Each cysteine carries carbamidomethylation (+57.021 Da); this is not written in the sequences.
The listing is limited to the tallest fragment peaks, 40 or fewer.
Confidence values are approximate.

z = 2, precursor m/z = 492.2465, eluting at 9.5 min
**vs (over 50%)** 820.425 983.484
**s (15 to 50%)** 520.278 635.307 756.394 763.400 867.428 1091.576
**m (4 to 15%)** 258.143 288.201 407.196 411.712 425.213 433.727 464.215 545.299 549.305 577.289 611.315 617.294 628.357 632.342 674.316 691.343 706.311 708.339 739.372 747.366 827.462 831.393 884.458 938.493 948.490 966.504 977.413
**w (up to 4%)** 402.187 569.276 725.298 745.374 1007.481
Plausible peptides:
1) YGKDLMEK [high]
Chemical formula: C43H70N10O14S
Calculated mass: 982.4794 Da
Precursor error: -0.9 ppm
Backbone bonds with an ion: 6 of 7
Protein: Apolipoprotein A-II (APOA2, P02652)
Protein positions: 44-51
Precursor neutral mass: 982.478 Da
Termini: one end was not made by the enzyme
Residues the ladder does not order: E7-K8
Explained peaks: 258.143 = y2-H2O | 407.196 = y3 | 464.215 = b4 | 520.278 = y4 | 617.294 = y5-H2O | 635.307 = y5 | 708.339 = b6 | 763.400 = y6 | 820.425 = y7 | 983.484 = parent

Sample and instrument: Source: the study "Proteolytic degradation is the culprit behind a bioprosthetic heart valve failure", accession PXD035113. The analysed material came from Homo sapiens. The study asks which factors drive structural valve deterioration of bioprosthetic heart valves fixed with ethylene glycol diglycidyl ether (EGDE) instead of glutaraldehyde. Proteomes of EGDE-treated bioprosthetic valves explanted because of structural valve deterioration were compared with native aortic valves excised for calcific aortic valve disease. The proteins were cleaved with trypsin. The peptides were measured on maXis.